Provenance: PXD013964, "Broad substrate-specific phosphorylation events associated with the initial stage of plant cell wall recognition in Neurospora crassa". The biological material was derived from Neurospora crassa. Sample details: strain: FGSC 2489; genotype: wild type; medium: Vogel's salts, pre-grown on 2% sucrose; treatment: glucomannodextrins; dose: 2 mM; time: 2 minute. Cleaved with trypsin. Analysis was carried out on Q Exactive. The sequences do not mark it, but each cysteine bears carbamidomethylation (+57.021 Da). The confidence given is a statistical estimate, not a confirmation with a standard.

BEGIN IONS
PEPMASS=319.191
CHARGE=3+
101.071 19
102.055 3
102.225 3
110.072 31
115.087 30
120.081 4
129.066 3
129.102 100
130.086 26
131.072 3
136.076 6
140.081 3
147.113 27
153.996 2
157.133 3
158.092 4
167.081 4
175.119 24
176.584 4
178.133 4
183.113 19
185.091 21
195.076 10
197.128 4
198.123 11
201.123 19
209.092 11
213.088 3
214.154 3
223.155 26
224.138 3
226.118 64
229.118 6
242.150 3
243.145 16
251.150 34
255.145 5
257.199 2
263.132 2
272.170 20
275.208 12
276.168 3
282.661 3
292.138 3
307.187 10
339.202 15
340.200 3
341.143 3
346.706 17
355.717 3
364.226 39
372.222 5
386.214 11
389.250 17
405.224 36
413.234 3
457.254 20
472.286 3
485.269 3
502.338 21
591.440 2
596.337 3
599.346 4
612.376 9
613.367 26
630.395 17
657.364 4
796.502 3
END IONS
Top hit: IDPQLNKK
Est. probability: 99%
Close rivals: nothing close
PTMs: none
Chemical formula: C42H74N12O13
Intensity explained: 46%
Organism: Neurospora crassa
Stretches of unproven order: I1-D2
Interpreted peaks: imm. Q = 101.071, y1-H2O = 129.102, y1-NH3 = 130.086, y1 = 147.113, a2 = 201.123, b2 = 229.118, y2-H2O = 257.199, y2 = 275.208, y5-NH3++ = 307.187, int. PQL = 339.202, int. DPQ = 341.143, y6-NH3++ = 355.717, y6++ = 364.226, y3-NH3 = 372.222, y3 = 389.250, b7++ = 405.224, y4 = 502.338, y5-NH3 = 613.367, y5 = 630.395